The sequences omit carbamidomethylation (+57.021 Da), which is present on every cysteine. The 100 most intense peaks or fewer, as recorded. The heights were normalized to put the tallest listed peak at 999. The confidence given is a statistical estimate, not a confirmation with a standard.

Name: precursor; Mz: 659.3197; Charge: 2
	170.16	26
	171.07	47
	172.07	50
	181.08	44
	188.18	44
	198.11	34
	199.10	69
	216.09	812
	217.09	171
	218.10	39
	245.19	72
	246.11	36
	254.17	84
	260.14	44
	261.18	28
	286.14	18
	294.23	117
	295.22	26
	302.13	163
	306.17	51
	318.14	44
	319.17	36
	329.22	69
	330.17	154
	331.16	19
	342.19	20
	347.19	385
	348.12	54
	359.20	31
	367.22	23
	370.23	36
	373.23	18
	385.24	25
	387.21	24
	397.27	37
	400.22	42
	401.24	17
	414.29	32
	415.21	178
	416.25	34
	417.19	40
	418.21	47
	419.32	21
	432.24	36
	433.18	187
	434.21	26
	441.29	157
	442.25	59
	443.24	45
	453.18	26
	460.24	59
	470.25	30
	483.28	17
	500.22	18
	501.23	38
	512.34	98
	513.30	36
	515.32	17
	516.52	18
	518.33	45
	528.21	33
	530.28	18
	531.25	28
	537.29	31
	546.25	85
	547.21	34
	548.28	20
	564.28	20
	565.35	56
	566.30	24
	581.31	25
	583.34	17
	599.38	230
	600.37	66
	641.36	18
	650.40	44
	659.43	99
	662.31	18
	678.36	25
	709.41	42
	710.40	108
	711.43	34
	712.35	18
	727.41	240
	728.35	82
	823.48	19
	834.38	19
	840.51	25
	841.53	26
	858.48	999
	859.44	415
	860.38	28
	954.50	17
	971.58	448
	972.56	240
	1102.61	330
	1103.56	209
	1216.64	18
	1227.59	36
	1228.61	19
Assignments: [(294.23, "y2 +FK"), (441.29, "y3 +F"), (512.34, "y4 +A"), (599.38, "y5 +S"), (727.41, "y6 +Q"), (858.48, "y7 +M"), (971.58, "y8 +I"), (1102.61, "y9 +M"), (216.09, "b2 +TN"), (347.19, "b3 +M"), (460.24, "b4 +I"), (581.31, "y5-H2O"), (709.41, "y6-H2O"), (710.40, "y6-NH3"), (840.51, "y7-H2O"), (841.53, "y7-NH3"), (198.11, "b2-H2O"), (199.10, "b2-NH3"), (329.22, "b3-H2O"), (330.17, "b3-NH3"), (188.18, "a2"), (432.24, "a4"), (650.40, "p-H2O(2+)"), (513.30, "y4 iso1"), (600.37, "y5 iso1"), (711.43, "y6-NH3 iso1"), (728.35, "y6 iso1"), (859.44, "y7 iso1"), (972.56, "y8 iso1"), (1103.56, "y9 iso1")]
Candidate: TNMIMQSAFFK, 99%
Modified residues: none; Formula: C59H92N14O16S2; Precursor mass error: -0.7 ppm; Precursor neutral mass: 1316.625 Da

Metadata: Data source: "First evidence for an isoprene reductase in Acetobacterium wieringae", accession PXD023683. Sample details: organism: enrichment culture (Acetobacterium wieringae and Comamonas sp.); material: cells; medium: H2/bicarbonate minimal medium; treatment: isoprene; time: 10 days. Digest: trypsin. Fragment spectra were generated by HCD and measured on Orbitrap Fusion Lumos. Fragment masses are of low resolution, good to about 0.5 m/z.